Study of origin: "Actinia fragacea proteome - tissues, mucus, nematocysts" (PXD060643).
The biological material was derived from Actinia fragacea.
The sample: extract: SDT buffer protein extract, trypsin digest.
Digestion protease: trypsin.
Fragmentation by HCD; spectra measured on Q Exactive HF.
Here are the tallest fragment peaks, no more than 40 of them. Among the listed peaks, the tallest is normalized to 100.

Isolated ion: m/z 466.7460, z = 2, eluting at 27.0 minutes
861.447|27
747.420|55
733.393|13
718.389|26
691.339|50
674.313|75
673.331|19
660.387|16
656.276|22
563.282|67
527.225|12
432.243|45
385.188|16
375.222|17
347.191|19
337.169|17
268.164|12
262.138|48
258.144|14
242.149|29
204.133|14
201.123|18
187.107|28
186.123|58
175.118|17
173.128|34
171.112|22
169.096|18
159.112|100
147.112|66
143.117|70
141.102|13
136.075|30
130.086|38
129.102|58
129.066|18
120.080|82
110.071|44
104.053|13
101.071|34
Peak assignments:
  147.112 y1 +K
  262.138 y2 +D
  375.222 y3 +I
  432.243 y4 +G
  563.282 y5 +M
  691.339 y6 +Q
  861.447 y8 +GI
  129.066 b2 +AG
  242.149 b3 +I
  129.102 y1-H2O
  130.086 y1-NH3
  673.331 y6-H2O
  674.313 y6-NH3
  337.169 y6-H2O^2
  101.071 a2
  143.117 GI-CO internal
  171.112 GI internal
  104.053 imm(M)
Peptide: AGIQMGIDK (confidence 99%)
PTMs: none | Elemental formula: C39H69N11O13S | Precursor error: -2.4 ppm | Backbone bonds with an ion: 8 of 8 | Source protein: Uncharacterized protein LOC116302857 (LOC116302857, A0A6P8IM76) | Protein positions: 88-96 | Cleavage: one end was not made by the enzyme